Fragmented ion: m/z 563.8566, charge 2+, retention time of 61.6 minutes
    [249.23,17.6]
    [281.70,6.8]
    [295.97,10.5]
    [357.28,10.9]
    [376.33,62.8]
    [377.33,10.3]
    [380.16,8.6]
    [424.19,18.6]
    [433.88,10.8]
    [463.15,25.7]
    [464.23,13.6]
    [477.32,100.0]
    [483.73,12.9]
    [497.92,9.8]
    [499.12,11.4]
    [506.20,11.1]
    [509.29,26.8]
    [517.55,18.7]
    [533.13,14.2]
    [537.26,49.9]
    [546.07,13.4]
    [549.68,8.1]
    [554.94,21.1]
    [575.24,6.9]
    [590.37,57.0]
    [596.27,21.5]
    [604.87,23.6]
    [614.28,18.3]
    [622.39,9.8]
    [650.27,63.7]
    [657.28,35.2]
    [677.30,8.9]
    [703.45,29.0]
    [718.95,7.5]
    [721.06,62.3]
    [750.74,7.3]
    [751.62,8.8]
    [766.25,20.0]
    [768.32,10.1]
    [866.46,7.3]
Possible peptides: {"FLYIITK[TMT6plex]": "95%"}
Mods: a TMT 6/10/11-plex tag on K7
Mass error: -1.3 ppm
Matched intensity: 52%
Bonds covered: 5 of 6
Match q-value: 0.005
Neutral mass: 1125.699 Da
Order not fixed by the main ion series: F1-L2
Annotated peaks: y1 = 376.33; y2 = 477.32; y3 = 590.37; y4 = 703.45; y5 = 866.46; y5 2+ = 433.88; b3 = 424.19; b4 = 537.26; b5 = 650.27; a4 = 509.29; a5 = 622.39; precursor-H2O 2+ = 554.94; y1 isotope = 377.33

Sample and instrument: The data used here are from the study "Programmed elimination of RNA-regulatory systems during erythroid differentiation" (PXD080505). Species in the dataset: Homo sapiens and Mus musculus. Sample details: material: sorted blood reticulocytes; method: TMT multiplexed, SPS-MS3 with FAIMS; fraction: BPRP fraction 09. Digestion protease: trypsin. The data were collected using CID fragmentation. The fragment scans are low resolution (about ±0.5 m/z).